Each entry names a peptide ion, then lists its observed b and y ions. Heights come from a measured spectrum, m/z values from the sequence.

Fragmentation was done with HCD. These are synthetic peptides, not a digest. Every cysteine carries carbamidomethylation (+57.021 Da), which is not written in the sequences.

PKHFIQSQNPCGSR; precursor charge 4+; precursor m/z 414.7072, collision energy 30
175.119|19 "y1" / 226.155|10 "b2" / 240.105|2 "y4++" / 262.151|8 "y2" / 288.632|100 "y5++" / 319.172|77 "y3"
376.216|7 "b6++" / 419.732|10 "b7++" / 479.203|86 "y4" / 483.761|13 "b8++" / 510.282|8 "b4" / 540.783|22 "b9++"
573.770|2 "y10++" / 576.256|47 "y5" / 623.366|7 "b5" / 751.425|4 "b6" / 838.457|3 "b7" / 966.516|3 "b8"

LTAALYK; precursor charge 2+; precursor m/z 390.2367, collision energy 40
147.113|72 "y1" / 215.139|14 "b2" / 310.176|100 "y2" / 357.213|15 "b4" / 423.260|21 "y3" / 494.297|18 "y4"
565.334|22 "y5" / 666.382|15 "y6"

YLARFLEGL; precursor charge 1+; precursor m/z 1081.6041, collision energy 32
277.155|45 "b2" / 318.166|8 "y3" / 348.192|15 "b3" / 504.293|74 "b4" / 651.361|10 "b5" / 734.420|8 "y6"
764.445|9 "b6" / 805.457|10 "y7" / 893.488|100 "b7" / 950.509|22 "b8"

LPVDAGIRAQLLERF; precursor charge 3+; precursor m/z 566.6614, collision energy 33
166.086|3 "y1" / 211.144|8 "b2" / 310.213|1 "b3" / 322.187|2 "y2" / 425.239|1 "b4" / 451.230|1 "y3"
496.277|1 "b5" / 511.293|1 "b10++" / 516.801|1 "y8++" / 573.343|1 "y9++" / 601.854|13 "y10++" / 637.372|40 "y11++"
677.398|2 "y5" / 694.886|100 "y12++" / 744.420|69 "y13++" / 792.946|41 "y14++" / 805.457|1 "y6" / 876.494|1 "y7"

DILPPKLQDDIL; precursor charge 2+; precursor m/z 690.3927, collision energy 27
132.102|14 "y1" / 229.118|100 "b2" / 245.186|13 "y2" / 342.202|45 "b3" / 439.255|2 "b4" / 453.276|1 "b8++"
471.269|1 "y8++" / 510.790|12 "b9++" / 519.795|94 "y9++" / 568.303|10 "b10++" / 576.337|15 "y10++" / 603.298|1 "y5"
716.383|1 "y6" / 777.487|1 "b7" / 844.477|1 "y7" / 905.545|4 "b8" / 941.530|10 "y8" / 1020.572|11 "b9"
1038.583|86 "y9" / 1135.599|75 "b10" / 1151.667|5 "y10" / 1248.683|5 "b11"

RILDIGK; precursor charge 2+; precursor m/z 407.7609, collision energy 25
147.113|17 "y1" / 204.134|27 "y2" / 270.192|1 "b2" / 317.218|53 "y3" / 383.277|3 "b3" / 432.245|2 "y4"
498.303|100 "b4" / 545.329|1 "y5" / 611.388|16 "b5" / 658.413|1 "y6" / 668.409|28 "b6"

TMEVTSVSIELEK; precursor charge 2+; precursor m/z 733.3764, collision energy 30
147.113|6 "y1" / 233.095|64 "b2" / 276.155|6 "y2" / 362.138|71 "b3" / 389.239|13 "y3" / 461.206|9 "b4"
518.282|17 "y4" / 562.254|2 "b5" / 617.332|2 "y11++" / 631.366|10 "y5" / 718.398|41 "y6" / 817.467|22 "y7"
904.499|46 "y8" / 1005.546|100 "y9" / 1104.615|47 "y10" / 1233.657|52 "y11"

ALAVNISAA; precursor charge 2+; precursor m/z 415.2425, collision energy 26
161.092|13 "y2" / 185.128|41 "b2" / 574.320|1 "y6" / 645.357|100 "y7" / 758.441|9 "y8"